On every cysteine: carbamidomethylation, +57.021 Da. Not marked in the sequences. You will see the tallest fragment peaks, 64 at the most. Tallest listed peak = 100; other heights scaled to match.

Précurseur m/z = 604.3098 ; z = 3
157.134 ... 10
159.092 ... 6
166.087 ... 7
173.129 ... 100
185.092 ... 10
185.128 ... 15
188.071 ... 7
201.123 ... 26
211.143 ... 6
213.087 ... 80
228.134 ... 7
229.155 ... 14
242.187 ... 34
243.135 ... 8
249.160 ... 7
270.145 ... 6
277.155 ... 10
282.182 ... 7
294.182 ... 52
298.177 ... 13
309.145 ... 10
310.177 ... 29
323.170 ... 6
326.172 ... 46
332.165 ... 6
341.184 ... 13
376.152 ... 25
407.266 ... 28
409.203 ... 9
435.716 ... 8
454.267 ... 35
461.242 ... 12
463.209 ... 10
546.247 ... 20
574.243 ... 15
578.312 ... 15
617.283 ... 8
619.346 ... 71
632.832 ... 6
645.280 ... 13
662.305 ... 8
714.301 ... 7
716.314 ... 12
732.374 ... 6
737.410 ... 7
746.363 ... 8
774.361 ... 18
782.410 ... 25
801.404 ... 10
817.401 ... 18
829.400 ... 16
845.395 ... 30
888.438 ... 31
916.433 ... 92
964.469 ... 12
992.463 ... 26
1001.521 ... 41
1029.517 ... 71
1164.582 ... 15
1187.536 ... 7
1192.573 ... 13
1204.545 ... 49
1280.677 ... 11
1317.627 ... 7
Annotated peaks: 173.129 [a2]; 916.433 [b8]; 213.087 [PD internal]; 619.346 [y5]; 1029.517 [b9]; 294.182 [y2]; 326.172 [PDI internal]; 1001.521 [a9]; 454.267 [PDIK internal]; 242.187 [IK internal]; 888.438 [a8]; 845.395 [b7]; 310.177 [y5^2]; 407.266 [y3]; 201.123 [b2]; 782.410 [y6]; 376.152 [YPD internal]; 817.401 [a7]; 774.361 [b6]; 185.128 [AL internal]; 574.243 [CREQ internal]; 1164.582 [a10]; 1192.573 [b10]; 157.134 [AL-CO internal]; 185.092 [PD-CO internal]; 277.155 [y2-NH3]; 746.363 [a6]; 166.087 [y1]
Assignment: SICREQAALYPDIKF, 0.99
PTMs: only the fixed ones; Formula: C81H127N21O24S; Theoretical neutral mass: 1809.9084 Da; Mass error: -0.4 ppm; Explained intensity: 71%; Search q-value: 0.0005; From protein: Probable isocitrate dehydrogenase [NAD] subunit alpha, mitochondrial (idha-1, Q93714); Observed mass: 1809.908 Da

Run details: Organism of origin: Caenorhabditis elegans. Sample details: strain: syp-4::ha(ie29); gfp::cosa-1(meIs8); genotype: HA-tagged SYP-4, GFP-tagged COSA-1; material: meiotic nuclei from germline; time: young adult (48 hours after L1); medium: peptone-enriched nematode growth medium with E. coli OP50; treatment: bait: anti-HA antibody (SYP-4::HA); extract: anti-HA immunoprecipitation, in-gel digestion. The protease used was chymotrypsin.